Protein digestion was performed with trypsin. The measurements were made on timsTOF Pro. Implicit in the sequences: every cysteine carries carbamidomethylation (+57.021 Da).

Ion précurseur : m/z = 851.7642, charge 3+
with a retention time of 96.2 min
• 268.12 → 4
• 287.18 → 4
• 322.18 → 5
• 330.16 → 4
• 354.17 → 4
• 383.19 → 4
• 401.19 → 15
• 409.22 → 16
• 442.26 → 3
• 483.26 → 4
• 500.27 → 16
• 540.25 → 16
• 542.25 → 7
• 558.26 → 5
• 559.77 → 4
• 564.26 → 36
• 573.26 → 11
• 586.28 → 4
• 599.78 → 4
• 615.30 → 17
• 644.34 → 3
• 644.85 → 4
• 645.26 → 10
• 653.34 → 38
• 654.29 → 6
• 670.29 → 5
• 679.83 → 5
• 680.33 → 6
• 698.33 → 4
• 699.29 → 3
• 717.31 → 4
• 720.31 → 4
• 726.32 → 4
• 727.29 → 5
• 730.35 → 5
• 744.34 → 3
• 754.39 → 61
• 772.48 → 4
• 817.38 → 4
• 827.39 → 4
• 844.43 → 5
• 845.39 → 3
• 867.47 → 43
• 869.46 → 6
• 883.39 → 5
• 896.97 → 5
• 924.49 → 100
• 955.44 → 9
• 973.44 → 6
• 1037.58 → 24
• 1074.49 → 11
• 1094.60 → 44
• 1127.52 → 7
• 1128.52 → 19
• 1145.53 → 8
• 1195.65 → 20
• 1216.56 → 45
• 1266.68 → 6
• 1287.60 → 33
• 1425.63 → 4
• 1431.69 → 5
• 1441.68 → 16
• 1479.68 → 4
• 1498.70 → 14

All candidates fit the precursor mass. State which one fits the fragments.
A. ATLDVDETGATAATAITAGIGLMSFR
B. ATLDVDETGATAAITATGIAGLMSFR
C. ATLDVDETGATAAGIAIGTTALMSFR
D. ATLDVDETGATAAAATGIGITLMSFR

Choice D (ATLDVDETGATAAAATGIGITLMSFR).

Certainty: very strong
Annotation:
* 322.18 = y2
* 383.19 = b4-H2O
* 409.22 = y3
* 500.27 = b5
* 540.25 = y4
* 615.30 = b6
* 653.34 = y5
* 726.32 = b7-H2O
* 744.34 = b7
* 754.39 = y6
* 845.39 = b8
* 867.47 = y7
* 896.97 = y19-NH3++
* 924.49 = y8
* 955.44 = b10-H2O
* 973.44 = b10
* 1037.58 = y9
* 1074.49 = b11
* 1094.60 = y10
* 1127.52 = b12-H2O
* 1145.53 = b12
* 1195.65 = y11
* 1216.56 = b13
* 1266.68 = y12
* 1287.60 = b14
* 1441.68 = b16-H2O
* 1498.70 = b17-H2O